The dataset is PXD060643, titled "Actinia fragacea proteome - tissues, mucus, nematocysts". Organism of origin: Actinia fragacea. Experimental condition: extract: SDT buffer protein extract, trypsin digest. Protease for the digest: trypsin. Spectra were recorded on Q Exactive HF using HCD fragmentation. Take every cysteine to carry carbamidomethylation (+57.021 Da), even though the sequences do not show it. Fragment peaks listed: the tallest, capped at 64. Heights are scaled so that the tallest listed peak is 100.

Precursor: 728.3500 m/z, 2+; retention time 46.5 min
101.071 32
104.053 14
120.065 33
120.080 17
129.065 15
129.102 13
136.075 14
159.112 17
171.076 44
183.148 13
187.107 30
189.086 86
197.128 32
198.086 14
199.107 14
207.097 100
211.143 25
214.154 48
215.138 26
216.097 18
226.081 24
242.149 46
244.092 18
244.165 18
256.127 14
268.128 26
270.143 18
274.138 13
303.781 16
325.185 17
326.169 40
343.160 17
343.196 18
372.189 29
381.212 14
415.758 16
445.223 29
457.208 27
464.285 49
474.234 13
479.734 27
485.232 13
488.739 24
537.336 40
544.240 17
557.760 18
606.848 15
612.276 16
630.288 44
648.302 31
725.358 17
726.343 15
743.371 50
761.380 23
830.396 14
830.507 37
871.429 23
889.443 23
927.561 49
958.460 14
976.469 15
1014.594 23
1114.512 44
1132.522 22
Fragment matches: y1 +T = 120.065, y2 +S = 207.097, b2 +QL = 242.149, b3 +T = 343.196, b4 +M = 474.234, b6 +SS = 648.302, b7 +I = 761.380, b8 +Q = 889.443, b9 +S = 976.469, y2-H2O = 189.086, b3-H2O = 325.185, b3-NH3 = 326.169, b4-NH3 = 457.208, b5-NH3 = 544.240, b6-H2O = 630.288, b7-H2O = 743.371, b8-H2O = 871.429, b9-H2O = 958.460, b11-H2O = 1132.522, a1 = 101.071, a2 = 214.154, int(SV-CO) = 159.112, int(SV) = 187.107, int(LT-H2O) = 197.128, int(QS-H2O) = 198.086, int(LT) = 215.138, int(QS) = 216.097, int(SSV-H2O) = 256.127, int(SSV) = 274.138, Imm-M = 104.053
Call: QLTMSSIQSSSVST (99%)
Modifications: none
Molecular formula: C58H102N16O25S
Calculated mass: 1454.6923 Da
Precursor error: -4.7 ppm
Cleavages seen: 9 of 13
Source protein: Major antigen-like (LOC116302485, A0A6P8ILG1)
Position in protein: 2726-2739
Measured neutral mass: 1454.685 Da
Specificity: one end was not made by the enzyme